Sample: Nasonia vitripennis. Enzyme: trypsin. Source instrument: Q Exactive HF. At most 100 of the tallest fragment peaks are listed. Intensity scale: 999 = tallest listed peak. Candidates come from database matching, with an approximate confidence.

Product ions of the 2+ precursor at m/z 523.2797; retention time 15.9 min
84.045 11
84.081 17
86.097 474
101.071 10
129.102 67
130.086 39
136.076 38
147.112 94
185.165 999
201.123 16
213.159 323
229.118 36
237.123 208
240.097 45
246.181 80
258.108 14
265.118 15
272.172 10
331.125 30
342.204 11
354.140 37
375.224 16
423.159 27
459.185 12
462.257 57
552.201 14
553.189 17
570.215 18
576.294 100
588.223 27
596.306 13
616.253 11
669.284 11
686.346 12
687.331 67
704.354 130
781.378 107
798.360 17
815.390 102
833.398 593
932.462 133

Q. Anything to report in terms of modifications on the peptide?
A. None.

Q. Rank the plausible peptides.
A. LVEQNSEVK (confident)

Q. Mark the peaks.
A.
* 84.05 = imm. E-H2O
* 84.08 = imm. K-NH3
* 86.10 = imm. L/I
* 101.07 = imm. Q
* 129.10 = y1-H2O+
* 130.09 = y1-NH3+
* 147.11 = y1+
* 185.17 = a2+
* 201.12 = int(VE-CO)
* 213.16 = b2+
* 229.12 = int(VE)
* 240.10 = int(EQ-H2O)
* 246.18 = y2+
* 258.11 = int(EQ)
* 331.13 = int(NSE)
* 342.20 = b3+
* 375.22 = y3+
* 459.19 = int(EQNS)
* 462.26 = y4+
* 576.29 = y5+
* 686.35 = y6-H2O+
* 687.33 = y6-NH3+
* 704.35 = y6+
* 815.39 = y7-H2O+
* 833.40 = y7+
* 932.46 = y8+

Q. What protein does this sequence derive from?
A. Protein disulfide-isomerase (100121753, A0A7M7G6G1), residues 72 to 80.